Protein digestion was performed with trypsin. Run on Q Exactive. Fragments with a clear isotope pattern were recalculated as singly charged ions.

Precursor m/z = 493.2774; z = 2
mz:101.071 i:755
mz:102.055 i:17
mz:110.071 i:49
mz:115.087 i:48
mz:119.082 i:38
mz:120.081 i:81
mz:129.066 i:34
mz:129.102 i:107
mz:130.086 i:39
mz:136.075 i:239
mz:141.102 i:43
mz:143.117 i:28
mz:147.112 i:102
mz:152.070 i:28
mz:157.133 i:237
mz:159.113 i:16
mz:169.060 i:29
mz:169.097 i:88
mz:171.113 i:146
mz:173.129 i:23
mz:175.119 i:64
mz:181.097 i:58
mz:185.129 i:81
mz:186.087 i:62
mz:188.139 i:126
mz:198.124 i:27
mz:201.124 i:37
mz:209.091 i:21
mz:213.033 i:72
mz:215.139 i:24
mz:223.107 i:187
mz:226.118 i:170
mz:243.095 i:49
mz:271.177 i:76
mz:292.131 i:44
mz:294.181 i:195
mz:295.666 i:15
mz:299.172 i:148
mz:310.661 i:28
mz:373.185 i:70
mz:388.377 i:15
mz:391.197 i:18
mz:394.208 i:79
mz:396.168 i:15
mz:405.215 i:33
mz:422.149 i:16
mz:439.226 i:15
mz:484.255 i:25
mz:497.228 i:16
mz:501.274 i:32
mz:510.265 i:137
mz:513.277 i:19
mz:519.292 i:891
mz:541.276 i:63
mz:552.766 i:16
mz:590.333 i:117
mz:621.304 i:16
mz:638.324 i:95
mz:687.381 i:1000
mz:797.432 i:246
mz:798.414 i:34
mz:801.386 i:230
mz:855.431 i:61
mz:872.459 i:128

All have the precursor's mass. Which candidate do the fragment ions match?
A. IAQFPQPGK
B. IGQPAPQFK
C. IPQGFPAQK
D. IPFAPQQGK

Selected: B, IGQPAPQFK.

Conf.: 99%
What each peak is: 147.112 -> y1, 294.181 -> y2, 519.292 -> y4, 590.333 -> y5, 295.666 -> y5(2+), 687.381 -> y6, 872.459 -> y8, 171.113 -> b2, 299.172 -> b3, 129.102 -> y1-H2O, 130.086 -> y1-NH3, 405.215 -> y3-NH3, 798.414 -> y7-NH3, 855.431 -> y8-NH3, 143.117 -> a2, 271.177 -> a3, 141.102 -> internal-PA-CO, 169.097 -> internal-PA, 186.087 -> internal-GQ, 198.124 -> internal-QP-CO, 226.118 -> internal-QP, 373.185 -> internal-PQF, 394.208 -> internal-QPAP, 541.276 -> internal-PAPQF, 101.071 -> imm Q, 120.081 -> imm F